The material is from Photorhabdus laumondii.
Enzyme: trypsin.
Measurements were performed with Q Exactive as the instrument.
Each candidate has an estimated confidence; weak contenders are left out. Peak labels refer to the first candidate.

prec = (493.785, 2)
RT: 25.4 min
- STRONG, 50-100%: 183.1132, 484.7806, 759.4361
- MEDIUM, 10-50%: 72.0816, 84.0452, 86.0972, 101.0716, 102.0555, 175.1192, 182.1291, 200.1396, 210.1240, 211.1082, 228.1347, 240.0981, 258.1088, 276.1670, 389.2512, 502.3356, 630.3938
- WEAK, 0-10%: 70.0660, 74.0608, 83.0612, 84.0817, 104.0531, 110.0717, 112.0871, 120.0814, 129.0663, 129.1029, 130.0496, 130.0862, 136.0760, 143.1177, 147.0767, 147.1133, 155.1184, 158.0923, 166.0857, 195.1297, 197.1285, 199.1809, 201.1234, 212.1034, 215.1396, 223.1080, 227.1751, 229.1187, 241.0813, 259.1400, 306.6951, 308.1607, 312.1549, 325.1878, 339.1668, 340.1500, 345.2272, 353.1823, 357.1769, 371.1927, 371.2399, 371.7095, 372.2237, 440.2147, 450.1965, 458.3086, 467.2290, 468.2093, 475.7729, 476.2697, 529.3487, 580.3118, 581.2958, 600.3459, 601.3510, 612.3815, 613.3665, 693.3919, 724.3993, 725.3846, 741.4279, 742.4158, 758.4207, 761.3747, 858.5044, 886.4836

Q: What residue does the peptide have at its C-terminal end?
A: R, arginine.

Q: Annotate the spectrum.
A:
  72.0816 imm(V)
  74.0608 imm(T)
  84.0452 imm(E-H2O)
  86.0972 imm(L/I)
  101.0716 a1
  102.0555 imm(E)
  112.0871 imm(R-NH3)
  158.0923 y1-NH3
  175.1192 y1
  197.1285 LT-H2O internal
  199.1809 LL-CO internal
  200.1396 a2
  201.1234 VE-CO internal
  210.1240 b2-H2O
  211.1082 b2-NH3
  215.1396 LT internal
  227.1751 LL internal
  228.1347 b2
  229.1187 VE internal
  240.0981 EQ-H2O internal
  258.1088 EQ internal
  259.1400 y2-NH3
  276.1670 y2
  306.6951 y5-H2O^2
  339.1668 b3-H2O
  340.1500 b3-NH3
  353.1823 EQL-H2O internal
  357.1769 b3
  371.1927 EQL internal
  371.2399 y3-H2O
  371.7095 y6-NH3^2
  372.2237 y3-NH3
  389.2512 y3
  467.2290 b4-H2O
  468.2093 b4-NH3
  484.7806 precursor-H2O^2
  502.3356 y4
  580.3118 b5-H2O
  581.2958 b5-NH3
  612.3815 y5-H2O
  613.3665 y5-NH3
  630.3938 y5
  693.3919 b6-H2O
  741.4279 y6-H2O
  742.4158 y6-NH3
  759.4361 y6
  858.5044 y7

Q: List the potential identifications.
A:
1) QVEQLLTR (prob. 99%)

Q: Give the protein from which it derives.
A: Protoheme IX biogenesis protein HemY (hemY, A0A6L9JJ19), residues 102 to 109.